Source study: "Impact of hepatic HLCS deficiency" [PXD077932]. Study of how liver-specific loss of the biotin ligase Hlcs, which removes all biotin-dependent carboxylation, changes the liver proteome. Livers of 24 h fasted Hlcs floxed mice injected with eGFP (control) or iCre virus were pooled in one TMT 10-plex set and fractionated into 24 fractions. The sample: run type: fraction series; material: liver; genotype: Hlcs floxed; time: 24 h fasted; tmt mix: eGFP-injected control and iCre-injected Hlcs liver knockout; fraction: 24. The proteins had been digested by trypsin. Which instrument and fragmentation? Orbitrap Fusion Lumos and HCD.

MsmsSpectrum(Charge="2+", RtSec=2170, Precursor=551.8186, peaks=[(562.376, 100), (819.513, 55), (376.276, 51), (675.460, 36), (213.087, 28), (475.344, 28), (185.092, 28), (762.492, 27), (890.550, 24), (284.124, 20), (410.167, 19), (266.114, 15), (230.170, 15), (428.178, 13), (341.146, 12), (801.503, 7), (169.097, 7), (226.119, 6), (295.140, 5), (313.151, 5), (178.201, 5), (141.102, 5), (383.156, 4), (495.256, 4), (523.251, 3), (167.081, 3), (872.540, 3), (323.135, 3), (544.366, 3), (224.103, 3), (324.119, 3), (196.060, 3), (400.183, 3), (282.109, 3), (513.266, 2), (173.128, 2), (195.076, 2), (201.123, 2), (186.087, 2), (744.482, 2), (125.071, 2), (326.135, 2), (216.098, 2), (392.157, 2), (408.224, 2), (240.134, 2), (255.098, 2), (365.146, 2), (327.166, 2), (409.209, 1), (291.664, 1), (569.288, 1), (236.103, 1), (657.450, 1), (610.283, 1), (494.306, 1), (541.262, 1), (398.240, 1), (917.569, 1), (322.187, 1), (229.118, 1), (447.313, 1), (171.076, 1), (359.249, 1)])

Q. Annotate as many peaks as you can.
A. 141.102: PA-CO internal | 169.097: PA internal | 173.128: SI-CO internal | 185.092: a2 | 195.076: b2-H2O | 201.123: SI internal | 213.087: b2 | 216.098: AGS internal | 226.119: PAG internal | 230.170: whole tag | 266.114: b3-H2O | 284.124: b3 | 313.151: a4 | 323.135: b4-H2O | 341.146: b4 | 359.249: y1-NH3 | 376.276: y1 | 400.183: a5 | 410.167: b5-H2O | 428.178: b5 | 475.344: y2 | 494.306: y8++ | 513.266: a6 | 523.251: b6-H2O | 541.262: b6 | 544.366: y3-H2O | 562.376: y3 | 610.283: b7-H2O | 657.450: y4-H2O | 675.460: y4 | 744.482: y5-H2O | 762.492: y5 | 801.503: y6-H2O | 819.513: y6 | 872.540: y7-H2O | 890.550: y7

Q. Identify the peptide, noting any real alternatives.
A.
1. DPAGSISVK(+229.16): 99%

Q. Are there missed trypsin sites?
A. Zero missed sites.